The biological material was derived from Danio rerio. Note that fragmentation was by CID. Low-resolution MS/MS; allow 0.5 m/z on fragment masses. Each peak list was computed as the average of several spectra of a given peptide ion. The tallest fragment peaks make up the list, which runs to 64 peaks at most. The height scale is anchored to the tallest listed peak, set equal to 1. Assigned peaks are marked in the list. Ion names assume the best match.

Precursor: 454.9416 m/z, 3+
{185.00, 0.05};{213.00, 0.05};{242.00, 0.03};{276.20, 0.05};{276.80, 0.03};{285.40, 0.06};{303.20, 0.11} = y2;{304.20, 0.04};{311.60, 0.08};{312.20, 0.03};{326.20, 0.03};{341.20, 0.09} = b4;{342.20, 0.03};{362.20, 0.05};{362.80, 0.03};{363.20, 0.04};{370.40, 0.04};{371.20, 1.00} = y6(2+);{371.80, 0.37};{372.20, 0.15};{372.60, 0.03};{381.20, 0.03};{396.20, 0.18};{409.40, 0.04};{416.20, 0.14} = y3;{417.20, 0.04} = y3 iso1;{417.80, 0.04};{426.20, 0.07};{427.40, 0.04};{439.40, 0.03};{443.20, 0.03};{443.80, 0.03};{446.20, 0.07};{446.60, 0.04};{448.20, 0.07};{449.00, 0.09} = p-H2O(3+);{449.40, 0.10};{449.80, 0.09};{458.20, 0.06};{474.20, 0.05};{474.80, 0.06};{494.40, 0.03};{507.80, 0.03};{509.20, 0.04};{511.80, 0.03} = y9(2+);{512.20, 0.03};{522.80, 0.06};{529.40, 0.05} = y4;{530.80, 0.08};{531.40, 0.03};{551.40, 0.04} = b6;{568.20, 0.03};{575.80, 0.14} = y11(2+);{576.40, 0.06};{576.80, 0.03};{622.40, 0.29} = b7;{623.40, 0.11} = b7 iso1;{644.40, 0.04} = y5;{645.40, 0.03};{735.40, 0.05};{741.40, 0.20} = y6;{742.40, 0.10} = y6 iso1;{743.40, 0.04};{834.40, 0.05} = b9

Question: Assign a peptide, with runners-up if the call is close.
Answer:
#1 VLGAIPAPDLIQR | 0.99

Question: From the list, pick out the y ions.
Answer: y2, y3, y4, y5, y6, y9 and y11.

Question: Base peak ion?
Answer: mz=371.20; ion=y6(2+); description=the last 6 residues (PDLIQR), charge 2+